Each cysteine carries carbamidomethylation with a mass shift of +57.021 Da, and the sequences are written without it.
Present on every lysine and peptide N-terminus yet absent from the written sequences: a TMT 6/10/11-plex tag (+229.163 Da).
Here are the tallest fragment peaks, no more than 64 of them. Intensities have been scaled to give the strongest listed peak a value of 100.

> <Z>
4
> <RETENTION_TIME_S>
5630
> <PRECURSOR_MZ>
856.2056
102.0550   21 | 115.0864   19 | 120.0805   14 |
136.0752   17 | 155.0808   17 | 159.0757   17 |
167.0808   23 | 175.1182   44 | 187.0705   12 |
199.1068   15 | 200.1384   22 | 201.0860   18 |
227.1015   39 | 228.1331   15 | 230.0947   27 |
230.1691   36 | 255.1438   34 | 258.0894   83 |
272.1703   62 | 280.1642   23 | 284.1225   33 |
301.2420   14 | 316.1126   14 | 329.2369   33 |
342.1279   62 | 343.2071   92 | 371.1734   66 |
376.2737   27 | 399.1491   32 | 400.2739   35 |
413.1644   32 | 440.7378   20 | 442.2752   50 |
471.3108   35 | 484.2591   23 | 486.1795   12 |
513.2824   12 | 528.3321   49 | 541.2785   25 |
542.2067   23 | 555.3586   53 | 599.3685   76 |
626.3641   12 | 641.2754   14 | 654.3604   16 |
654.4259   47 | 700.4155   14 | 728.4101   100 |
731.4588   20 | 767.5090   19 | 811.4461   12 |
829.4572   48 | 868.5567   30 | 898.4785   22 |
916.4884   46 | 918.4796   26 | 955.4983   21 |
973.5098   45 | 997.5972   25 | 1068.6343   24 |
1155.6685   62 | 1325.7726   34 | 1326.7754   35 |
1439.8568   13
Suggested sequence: VAAGAETSGPEDAEVPCLLGISAETLVLVAPR - very high
PTMs: only the fixed ones | Monoisotopic mass: 3420.8013 Da | Error: -2.3 ppm | Matched intensity: 87% | Cleavages seen: 21 of 31 | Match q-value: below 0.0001 | Protein match: Signal-induced proliferation-associated protein 1 (Sipa1, E9Q0Y4) | Order taken from the database: P10-L19, G20-I21
Peak annotations: 728.4101 = b(6); 343.2071 = y(3); 258.0894 = int(PC); 599.3685 = b(5); 371.1734 = int(PCL); 272.1703 = y(2); 342.1279 = int(PED); 1155.6685 = y(11); 555.3586 = y(5); 442.2752 = y(4); 528.3321 = b(4); 829.4572 = b(7); 654.4259 = y(6); 916.4884 = b(8); 973.5098 = b(9); 175.1182 = y(1); 227.1015 = int(PE); 230.1691 = whole tag; 471.3108 = b(3); 1326.7754 = y(13) 13C; 400.2739 = b(2); 255.1438 = y(2)-NH3; 1325.7726 = y(13); 329.2369 = b(1); 284.1225 = int(GPE); 399.1491 = int(GPED); 413.1644 = int(PEDA); 868.5567 = y(8); 230.0947 = int(PC-CO); 541.2785 = int(PCLLG); 997.5972 = y(9); 1068.6343 = y(10); 542.2067 = int(PEDAE); 484.2591 = int(PCLL); 898.4785 = b(8)-H2O; 102.0550 = E immonium; 955.4983 = b(9)-H2O; 767.5090 = y(7); 201.0860 = int(AE); 155.0808 = int(GP); 159.0757 = int(SA); 654.3604 = int(PCLLGI); 199.1068 = int(PE-CO); 641.2754 = int(PEDAEV); 301.2420 = a(1); 316.1126 = int(EDA); 700.4155 = a(6); 811.4461 = b(7)-H2O; 187.0705 = int(DA); 626.3641 = y(12)-NH3++

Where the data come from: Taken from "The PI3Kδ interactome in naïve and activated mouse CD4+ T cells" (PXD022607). Sample origin: Mus musculus. Streptavidin pull-down of p110δ-AviTag or control from lysates; in-gel trypsin digestion; TMT10plex labelling; high-pH reversed-phase fractionation; nLC-MS/MS on Q Exactive Plus with HCD. Recorded for this sample: material: CD4+ T cell blasts; extract: streptavidin affinity purification; mixed: p110δ-AviTag vs control pull-down, unstimulated vs TCR-stimulated. The digestion used trypsin. Fragment spectra were generated by HCD and measured on Q Exactive Plus.